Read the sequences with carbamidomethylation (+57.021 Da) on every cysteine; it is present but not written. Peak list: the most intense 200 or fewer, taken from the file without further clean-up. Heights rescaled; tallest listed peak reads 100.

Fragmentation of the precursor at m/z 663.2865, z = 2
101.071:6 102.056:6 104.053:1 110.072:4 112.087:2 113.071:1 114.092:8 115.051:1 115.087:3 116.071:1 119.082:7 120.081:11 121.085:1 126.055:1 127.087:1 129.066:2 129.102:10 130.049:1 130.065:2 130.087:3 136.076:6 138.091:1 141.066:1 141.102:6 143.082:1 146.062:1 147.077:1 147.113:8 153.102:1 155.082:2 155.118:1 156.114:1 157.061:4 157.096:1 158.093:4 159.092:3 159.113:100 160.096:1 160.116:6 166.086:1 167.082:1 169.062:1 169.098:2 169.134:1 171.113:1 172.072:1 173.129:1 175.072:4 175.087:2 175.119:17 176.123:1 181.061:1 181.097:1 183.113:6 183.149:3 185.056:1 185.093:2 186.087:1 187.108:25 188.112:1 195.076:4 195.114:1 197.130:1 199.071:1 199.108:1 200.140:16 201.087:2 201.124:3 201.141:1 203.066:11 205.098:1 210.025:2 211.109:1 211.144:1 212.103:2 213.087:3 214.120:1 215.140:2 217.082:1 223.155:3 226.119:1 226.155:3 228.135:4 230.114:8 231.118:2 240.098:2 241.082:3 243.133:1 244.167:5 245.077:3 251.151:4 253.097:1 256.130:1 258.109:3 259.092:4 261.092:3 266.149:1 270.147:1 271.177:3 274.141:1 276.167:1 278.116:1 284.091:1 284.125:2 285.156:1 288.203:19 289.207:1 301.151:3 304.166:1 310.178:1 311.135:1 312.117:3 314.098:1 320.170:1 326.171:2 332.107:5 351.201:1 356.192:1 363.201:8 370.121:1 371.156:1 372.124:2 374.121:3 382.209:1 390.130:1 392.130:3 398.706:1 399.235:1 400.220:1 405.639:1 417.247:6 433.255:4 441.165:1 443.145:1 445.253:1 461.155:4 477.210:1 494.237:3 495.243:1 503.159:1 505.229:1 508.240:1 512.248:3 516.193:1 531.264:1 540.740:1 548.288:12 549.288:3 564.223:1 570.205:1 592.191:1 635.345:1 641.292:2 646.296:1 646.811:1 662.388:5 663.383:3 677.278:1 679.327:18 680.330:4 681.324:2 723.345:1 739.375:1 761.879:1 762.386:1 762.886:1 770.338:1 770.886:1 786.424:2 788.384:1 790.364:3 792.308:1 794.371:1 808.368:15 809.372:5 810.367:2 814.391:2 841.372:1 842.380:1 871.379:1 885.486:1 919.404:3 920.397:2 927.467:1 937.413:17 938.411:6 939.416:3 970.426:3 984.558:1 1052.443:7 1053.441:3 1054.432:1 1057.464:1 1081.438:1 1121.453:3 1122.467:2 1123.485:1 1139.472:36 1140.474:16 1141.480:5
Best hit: SVSDEEMMELR
Reliability: very strong
Mods: none
Chemical formula: C52H88N14O22S2
Monoisotopic mass: 1324.5639 Da
Precursor error: -4.1 ppm
Matched intensity: 57%
Cleavages seen: 9 of 10
Organism: Homo sapiens
Measured neutral mass: 1324.558 Da
Residues whose order the peaks leave open: S1-V2
Fragment annotation: 159.113: a(2); 1139.472: y(9); 187.108: b(2); 288.203: y(2); 679.327: y(5); 175.119: y(1); 937.413: y(7); 1140.474: y(9) isotope; 808.368: y(6); 548.288: y(4); 203.066: int. SD; 1052.443: y(8); 938.411: y(7) isotope; 160.116: a(2) isotope; 417.247: y(3); 102.056: imm(E); 809.372: y(6) isotope; 1141.480: y(9) 2nd isotope; 332.107: int. SDE; 175.072: int. SD-CO; 259.092: int. EE; 680.330: y(5) isotope; 158.093: y(1)-NH3; 461.155: int. SDEE; 549.288: y(4) isotope; 245.077: int. DE; 1053.441: y(8) isotope; 241.082: int. EE-H2O; 939.416: y(7) 2nd isotope; 790.364: y(6)-H2O; 374.121: int. DEE; 919.404: y(7)-H2O; 261.092: int. EM; 271.177: y(2)-NH3; 392.130: int. EMM; 1121.453: y(9)-H2O; 215.140: int. EL-CO; 169.098: b(2)-H2O; 112.087: imm(R-NH3); 314.098: int. SDE-H2O; 256.130: b(3)-H2O; 217.082: int. DE-CO; 274.141: b(3); 104.053: imm(M); 531.264: y(4)-NH3; 188.112: b(2) isotope; 289.207: y(2) isotope; 176.123: y(1) isotope; 371.156: b(4)-H2O; 400.220: y(3)-NH3; 399.235: y(3)-H2O; 243.133: int. EL; 185.056: int. SD-H2O

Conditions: The sample under study is from Homo sapiens. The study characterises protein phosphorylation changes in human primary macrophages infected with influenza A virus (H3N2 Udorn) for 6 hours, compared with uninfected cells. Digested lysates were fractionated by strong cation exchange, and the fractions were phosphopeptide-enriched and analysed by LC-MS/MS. Sample conditions: material: primary macrophages; treatment: influenza A virus infection (H3N2 Udorn); time: 6 h; extract: phosphopeptide enrichment (iron affinity); method: Q Exactive positive DDA top10 HCD, 110 min gradient. Fragmentation | HCD.